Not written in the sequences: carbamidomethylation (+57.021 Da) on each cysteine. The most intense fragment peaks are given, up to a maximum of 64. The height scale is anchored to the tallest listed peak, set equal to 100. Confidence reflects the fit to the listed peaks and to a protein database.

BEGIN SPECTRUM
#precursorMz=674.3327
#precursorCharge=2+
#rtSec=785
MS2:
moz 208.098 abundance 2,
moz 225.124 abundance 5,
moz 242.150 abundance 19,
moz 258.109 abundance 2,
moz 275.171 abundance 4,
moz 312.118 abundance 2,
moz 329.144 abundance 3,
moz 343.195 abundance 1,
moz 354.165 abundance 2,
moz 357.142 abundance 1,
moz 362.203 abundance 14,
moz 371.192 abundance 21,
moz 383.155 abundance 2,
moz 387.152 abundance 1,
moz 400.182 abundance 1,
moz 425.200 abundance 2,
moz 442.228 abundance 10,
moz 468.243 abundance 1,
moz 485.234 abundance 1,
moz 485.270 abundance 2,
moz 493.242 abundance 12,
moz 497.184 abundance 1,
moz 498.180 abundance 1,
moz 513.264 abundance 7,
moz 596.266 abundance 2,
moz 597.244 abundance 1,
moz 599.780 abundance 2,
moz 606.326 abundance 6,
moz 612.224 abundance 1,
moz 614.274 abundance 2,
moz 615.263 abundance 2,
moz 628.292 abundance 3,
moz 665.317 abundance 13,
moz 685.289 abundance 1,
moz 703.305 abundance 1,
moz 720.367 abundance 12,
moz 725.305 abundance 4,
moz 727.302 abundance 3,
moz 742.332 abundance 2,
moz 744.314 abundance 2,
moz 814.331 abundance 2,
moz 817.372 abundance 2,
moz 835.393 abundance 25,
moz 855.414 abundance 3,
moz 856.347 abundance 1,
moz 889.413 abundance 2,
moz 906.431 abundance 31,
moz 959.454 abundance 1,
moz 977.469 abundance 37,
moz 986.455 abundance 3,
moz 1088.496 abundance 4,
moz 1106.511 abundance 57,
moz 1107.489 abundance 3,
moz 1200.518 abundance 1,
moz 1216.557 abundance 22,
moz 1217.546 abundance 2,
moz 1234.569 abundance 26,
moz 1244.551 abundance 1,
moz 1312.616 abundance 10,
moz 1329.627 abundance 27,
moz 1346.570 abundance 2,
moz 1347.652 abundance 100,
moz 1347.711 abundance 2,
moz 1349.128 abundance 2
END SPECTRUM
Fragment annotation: {"b2-NH3": 225.124, "b2": 242.150, "internal QE": 258.109, "y3": 275.171, "internal QEA": 329.144, "a3": 343.195, "b3-NH3": 354.165, "y4": 362.203, "b3": 371.192, "internal EAAD": 387.152, "internal QEAA": 400.182, "b4-NH3": 425.200, "b4": 442.228, "a5": 485.270, "y5": 493.242, "b5": 513.264, "y6": 606.326, "b6": 628.292, "y7": 720.367, "b7-NH3": 725.305, "b7": 742.332, "y8": 835.393, "b8": 855.414, "y9-NH3": 889.413, "y9": 906.431, "y10-H2O": 959.454, "y10": 977.469, "b9": 986.455, "y11-H2O": 1088.496, "y11": 1106.511, "y12-H2O": 1216.557, "y12-NH3": 1217.546, "y12": 1234.569, "precursor": 1347.652}
Best hit: LQEAADNLMSAGK
Chance of being right: 99%
Modifications: none
Calculated monoisotopic mass: 1346.6500 Da
Bond coverage: 10 of 12
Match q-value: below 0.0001
Protein: Fructose-bisphosphate aldolase (Amuc_0721, B2UQ23)
Position in protein: 325-337
Order not fixed by the main ion series: A11-K13

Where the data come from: The sample was prepared from Akkermansia muciniphila ATCC BAA-835. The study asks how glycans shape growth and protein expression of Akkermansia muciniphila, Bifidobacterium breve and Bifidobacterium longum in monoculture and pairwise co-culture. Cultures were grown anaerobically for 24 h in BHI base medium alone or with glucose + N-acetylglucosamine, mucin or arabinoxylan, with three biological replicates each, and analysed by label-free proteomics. The sample: strain: ATCC BAA-835; treatment: monoculture; medium: BHI base medium; material: cell pellet; time: 24 h. The digest was prepared with trypsin. What were the spectra measured on? timsTOF Pro.